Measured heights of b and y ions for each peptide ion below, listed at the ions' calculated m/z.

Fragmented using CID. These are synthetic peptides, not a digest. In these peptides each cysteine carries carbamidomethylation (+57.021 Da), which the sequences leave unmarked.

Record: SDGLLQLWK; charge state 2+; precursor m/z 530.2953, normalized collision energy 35
(203.066, 100) = b2
(260.088, 140) = b3
(333.192, 340) = y2
(373.172, 260) = b4
(429.266, 70) = y7(2+)
(446.276, 240) = y3
(486.256, 220) = b5
(574.335, 470) = y4
(614.314, 110) = b6
(687.419, 999) = y5
(727.398, 220) = b7
(800.503, 60) = y6
(857.524, 440) = y7
(913.478, 260) = b8

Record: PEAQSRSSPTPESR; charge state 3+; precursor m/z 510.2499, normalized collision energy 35
(227.103, 130) = b2
(244.627, 40) = y4(2+)
(262.151, 150) = y2
(298.140, 30) = b3
(335.169, 20) = b6(2+)
(343.677, 40) = y6(2+)
(378.685, 20) = b7(2+)
(391.194, 10) = y3
(422.201, 80) = b8(2+)
(426.198, 20) = b4
(470.728, 30) = b9(2+)
(488.246, 150) = y4
(521.252, 50) = b10(2+)
(552.276, 90) = y10(2+)
(569.778, 10) = b11(2+)
(589.294, 20) = y5
(616.305, 150) = y11(2+)
(634.299, 210) = b12(2+)
(651.823, 999) = y12(2+)
(669.331, 10) = b6
(677.815, 20) = b13(2+)
(686.347, 90) = y6
(716.345, 440) = y13(2+)
(843.396, 50) = b8
(860.411, 10) = y8
(1041.496, 30) = b10

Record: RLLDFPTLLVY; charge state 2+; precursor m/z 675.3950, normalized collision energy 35
(281.150, 80) = y2
(394.234, 20) = y3
(478.782, 120) = b8(2+)
(498.303, 30) = b4
(535.324, 999) = b9(2+)
(584.858, 460) = b10(2+)
(645.372, 50) = b5
(705.418, 40) = y6
(843.472, 30) = b7
(852.487, 10) = y7
(956.556, 170) = b8
(1069.641, 360) = b9
(1168.709, 40) = b10

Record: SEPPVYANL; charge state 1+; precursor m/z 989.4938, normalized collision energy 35
(480.245, 20) = y4
(510.256, 10) = b5
(673.319, 110) = b6
(744.356, 150) = b7
(773.419, 999) = y7
(858.399, 110) = b8

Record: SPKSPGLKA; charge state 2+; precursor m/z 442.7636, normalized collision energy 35
(185.092, 80) = b2
(218.150, 150) = y2
(243.158, 40) = y5(2+)
(313.187, 90) = b3
(331.234, 30) = y3
(334.192, 10) = b7(2+)
(350.721, 609) = y7(2+)
(388.255, 40) = y4
(398.240, 370) = b8(2+)
(399.248, 240) = y8(2+)
(400.219, 140) = b4
(485.308, 230) = y5
(497.272, 10) = b5
(554.293, 90) = b6
(572.340, 300) = y6
(667.377, 999) = b7
(700.435, 160) = y7
(795.472, 10) = b8

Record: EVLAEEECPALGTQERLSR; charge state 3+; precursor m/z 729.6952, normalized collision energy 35
(229.118, 20) = b2
(342.202, 20) = b3
(413.239, 20) = b4
(473.757, 90) = y8(2+)
(530.299, 20) = y9(2+)
(542.282, 30) = b5
(614.344, 210) = y11(2+)
(671.325, 20) = b6
(694.359, 330) = y12(2+)
(758.880, 400) = y13(2+)
(800.367, 20) = b7
(823.402, 909) = y14(2+)
(887.923, 999) = y15(2+)
(889.485, 10) = y7
(923.442, 649) = y16(2+)
(979.984, 440) = y17(2+)

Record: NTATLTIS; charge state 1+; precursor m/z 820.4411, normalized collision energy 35
(388.183, 42) = b4
(501.267, 208) = b5
(534.313, 83) = y5
(602.314, 458) = b6
(715.398, 999) = b7

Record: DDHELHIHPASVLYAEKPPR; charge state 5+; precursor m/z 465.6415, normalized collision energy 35
(185.116, 10) = y3(2+)
(249.163, 20) = y4(2+)
(349.203, 30) = y6(2+)
(365.505, 20) = b9(3+)
(369.224, 130) = y3
(374.156, 50) = b6(2+)
(389.184, 100) = b10(3+)
(418.195, 30) = b11(3+)
(430.698, 130) = b7(2+)
(443.250, 999) = y12(3+)
(487.277, 100) = y8(2+)
(488.913, 20) = b13(3+)
(497.163, 60) = b4
(499.228, 260) = b8(2+)
(526.631, 20) = y14(3+)
(536.811, 40) = y9(2+)
(572.318, 20) = y15(3+)
(580.327, 490) = y10(2+)
(583.273, 30) = b10(2+)
(610.247, 20) = b5
(615.846, 50) = y11(2+)
(626.362, 40) = y5
(664.372, 40) = y12(2+)
(676.323, 30) = b12(2+)
(697.399, 10) = y6
(732.865, 80) = b13(2+)
(747.306, 20) = b6
(814.397, 40) = b14(2+)
(849.915, 20) = b15(2+)
(860.390, 40) = b7